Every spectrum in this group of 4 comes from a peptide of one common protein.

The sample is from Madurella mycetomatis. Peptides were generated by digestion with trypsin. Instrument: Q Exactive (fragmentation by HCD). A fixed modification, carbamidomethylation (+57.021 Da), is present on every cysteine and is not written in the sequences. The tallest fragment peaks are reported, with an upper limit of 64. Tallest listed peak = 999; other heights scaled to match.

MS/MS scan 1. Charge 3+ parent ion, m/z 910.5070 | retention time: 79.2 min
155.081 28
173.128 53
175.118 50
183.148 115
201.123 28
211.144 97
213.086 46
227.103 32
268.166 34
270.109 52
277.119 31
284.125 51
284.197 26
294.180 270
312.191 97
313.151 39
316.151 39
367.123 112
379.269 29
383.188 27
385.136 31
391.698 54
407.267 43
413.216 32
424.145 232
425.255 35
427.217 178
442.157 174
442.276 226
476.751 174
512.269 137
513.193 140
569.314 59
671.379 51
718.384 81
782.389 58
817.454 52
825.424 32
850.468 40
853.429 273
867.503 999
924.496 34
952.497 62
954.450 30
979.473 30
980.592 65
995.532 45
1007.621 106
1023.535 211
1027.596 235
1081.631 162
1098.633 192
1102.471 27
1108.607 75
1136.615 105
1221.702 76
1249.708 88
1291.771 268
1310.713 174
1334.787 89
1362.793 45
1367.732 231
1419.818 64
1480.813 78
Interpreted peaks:
| m/z | ion |
|---|---|
| 155.081 | internal GP |
| 175.118 | y1 |
| 183.148 | internal PI-CO |
| 211.144 | internal PI |
| 213.086 | internal PD |
| 227.103 | internal EP |
| 268.166 | internal IGP |
| 270.109 | internal GPD |
| 277.119 | internal FE |
| 284.125 | internal PDA |
| 284.197 | internal VAL |
| 313.151 | internal PTGG |
| 383.188 | b9-NH3²⁺ |
| 391.698 | b9²⁺ |
| 425.255 | y4-NH3 |
| 427.217 | b10²⁺ |
| 442.276 | y4 |
| 476.751 | b11²⁺ |
| 512.269 | b12²⁺ |
| 718.384 | y6 |
| 782.389 | b9 |
| 817.454 | y7 |
| 853.429 | b10 |
| 924.496 | a11 |
| 952.497 | b11 |
| 995.532 | a12 |
| 1023.535 | b12 |
| 1027.596 | y9 |
| 1098.633 | y10 |
| 1136.615 | b13 |
| 1221.702 | a14 |
| 1249.708 | b14 |
| 1310.713 | y12 |
| 1334.787 | a15 |
| 1362.793 | b15 |
| 1367.732 | y13 |
| 1419.818 | b16 |
| 1480.813 | y14 |
Peptide: NARPTGGAGAVALLIGPDAPIVFEPGLR (prob. 0.99)

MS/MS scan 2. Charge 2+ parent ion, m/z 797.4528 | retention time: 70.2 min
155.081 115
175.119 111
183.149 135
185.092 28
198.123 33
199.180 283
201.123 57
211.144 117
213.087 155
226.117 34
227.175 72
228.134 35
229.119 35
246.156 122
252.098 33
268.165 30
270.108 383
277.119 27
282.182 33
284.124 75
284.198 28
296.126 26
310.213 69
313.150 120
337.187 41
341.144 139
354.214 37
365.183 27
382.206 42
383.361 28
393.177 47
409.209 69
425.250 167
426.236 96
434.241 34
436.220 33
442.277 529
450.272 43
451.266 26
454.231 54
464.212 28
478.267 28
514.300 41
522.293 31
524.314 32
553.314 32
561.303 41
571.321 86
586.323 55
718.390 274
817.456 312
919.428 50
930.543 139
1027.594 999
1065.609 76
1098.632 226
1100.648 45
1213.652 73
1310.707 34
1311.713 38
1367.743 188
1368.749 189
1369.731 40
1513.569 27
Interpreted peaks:
| m/z | ion |
|---|---|
| 155.081 | internal GP |
| 175.119 | y1 |
| 183.149 | internal PI-CO |
| 185.092 | internal PD-CO |
| 199.180 | a2 |
| 211.144 | internal PI |
| 213.087 | internal PD |
| 227.175 | b2 |
| 268.165 | internal IGP |
| 270.108 | internal GPD |
| 277.119 | internal FE |
| 282.182 | internal API |
| 284.124 | internal PDA |
| 284.198 | b3 |
| 310.213 | internal PIV |
| 341.144 | internal GPDA |
| 425.250 | y4-NH3 |
| 442.277 | y4 |
| 478.267 | b5-H2O |
| 514.300 | y9²⁺ |
| 553.314 | y5-H2O |
| 571.321 | y5 |
| 586.323 | internal PIVFE |
| 718.390 | y6 |
| 817.456 | y7 |
| 930.543 | y8 |
| 1027.594 | y9 |
| 1098.632 | y10 |
| 1213.652 | y11 |
| 1310.707 | y12 |
| 1311.713 | y12 13C |
| 1367.743 | y13 |
| 1368.749 | y13 13C |
Peptide: LIGPDAPIVFEPGLR (prob. 0.99)

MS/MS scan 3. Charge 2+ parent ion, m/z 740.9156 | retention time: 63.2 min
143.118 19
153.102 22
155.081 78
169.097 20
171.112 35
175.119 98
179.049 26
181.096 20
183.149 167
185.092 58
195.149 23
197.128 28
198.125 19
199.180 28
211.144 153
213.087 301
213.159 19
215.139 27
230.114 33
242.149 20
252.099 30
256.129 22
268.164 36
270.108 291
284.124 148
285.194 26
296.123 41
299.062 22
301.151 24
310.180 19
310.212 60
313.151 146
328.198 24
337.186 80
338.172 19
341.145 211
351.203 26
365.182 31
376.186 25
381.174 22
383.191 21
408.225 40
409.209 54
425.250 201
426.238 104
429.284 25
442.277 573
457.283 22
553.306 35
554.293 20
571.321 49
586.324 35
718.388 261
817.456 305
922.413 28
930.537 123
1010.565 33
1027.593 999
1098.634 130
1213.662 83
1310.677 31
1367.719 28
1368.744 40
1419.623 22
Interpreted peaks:
| m/z | ion |
|---|---|
| 143.118 | a2 |
| 153.102 | b2-H2O |
| 155.081 | internal GP |
| 169.097 | internal AP |
| 171.112 | b2 |
| 175.119 | y1 |
| 183.149 | internal PI-CO |
| 185.092 | internal PD-CO |
| 211.144 | internal PI |
| 213.087 | internal PD |
| 213.159 | internal IV |
| 268.164 | b3 |
| 270.108 | internal GPD |
| 284.124 | internal PDA |
| 310.212 | internal PIV |
| 328.198 | y3-NH3 |
| 341.145 | internal GPDA |
| 365.182 | b4-H2O |
| 376.186 | internal VFE |
| 381.174 | internal PDAP |
| 383.191 | b4 |
| 425.250 | y4-NH3 |
| 442.277 | y4 |
| 457.283 | internal PIVF |
| 553.306 | y5-H2O |
| 554.293 | y5-NH3 |
| 571.321 | y5 |
| 586.324 | internal PIVFE |
| 718.388 | y6 |
| 817.456 | y7 |
| 930.537 | y8 |
| 1010.565 | y9-NH3 |
| 1027.593 | y9 |
| 1098.634 | y10 |
| 1213.662 | y11 |
| 1367.719 | y13 |
Peptide: IGPDAPIVFEPGLR (prob. 0.90)

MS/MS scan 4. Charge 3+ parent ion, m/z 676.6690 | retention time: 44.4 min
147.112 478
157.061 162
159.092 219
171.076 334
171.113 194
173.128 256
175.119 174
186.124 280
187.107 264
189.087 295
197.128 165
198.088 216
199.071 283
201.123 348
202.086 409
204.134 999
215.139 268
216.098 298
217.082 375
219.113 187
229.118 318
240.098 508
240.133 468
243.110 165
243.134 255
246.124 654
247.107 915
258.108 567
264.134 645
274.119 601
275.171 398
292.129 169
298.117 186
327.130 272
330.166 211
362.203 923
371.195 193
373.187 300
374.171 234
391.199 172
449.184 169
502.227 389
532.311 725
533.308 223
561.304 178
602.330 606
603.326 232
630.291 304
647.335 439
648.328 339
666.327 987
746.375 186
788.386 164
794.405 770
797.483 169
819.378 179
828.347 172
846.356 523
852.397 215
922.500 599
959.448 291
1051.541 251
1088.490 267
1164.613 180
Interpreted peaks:
| m/z | ion |
|---|---|
| 147.112 | y1 |
| 171.113 | internal GI |
| 173.128 | internal IS-CO |
| 186.124 | y2-H2O |
| 187.107 | y2-NH3 |
| 189.087 | internal SE-CO |
| 198.088 | internal QS-H2O |
| 199.071 | internal SE-H2O |
| 201.123 | internal IS |
| 204.134 | y2 |
| 215.139 | internal EL-CO |
| 216.098 | internal QS |
| 217.082 | internal SE |
| 229.118 | internal VE |
| 240.098 | internal EQ-H2O |
| 243.134 | internal EL |
| 258.108 | internal EQ |
| 264.134 | a2 |
| 274.119 | b2-H2O |
| 275.171 | y3 |
| 292.129 | b2 |
| 330.166 | internal SEL |
| 362.203 | y4 |
| 373.187 | b3-H2O |
| 374.171 | b3-NH3 |
| 391.199 | b3 |
| 502.227 | b4-H2O |
| 532.311 | y6 |
| 630.291 | b5-H2O |
| 647.335 | y7 |
| 746.375 | y14-NH3²⁺ |
| 794.405 | y8 |
| 846.356 | b7-H2O |
| 922.500 | y9 |
| 959.448 | b8-H2O |
| 1051.541 | y10 |
| 1088.490 | b9-H2O |
Peptide: QYVEQSELEKFDGISAGK (prob. 0.99)

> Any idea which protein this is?
Hydroxymethylglutaryl-CoA synthase (MMYC01_206397, A0A175W068).

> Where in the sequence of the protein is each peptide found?
QYVEQSELEKFDGISAGK (20-37), NARPTGGAGAVALLIGPDAPIVFEPGLR (156-183), LIGPDAPIVFEPGLR (169-183), IGPDAPIVFEPGLR (170-183).

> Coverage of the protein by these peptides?
Coverage = 46/462 residues = 10%.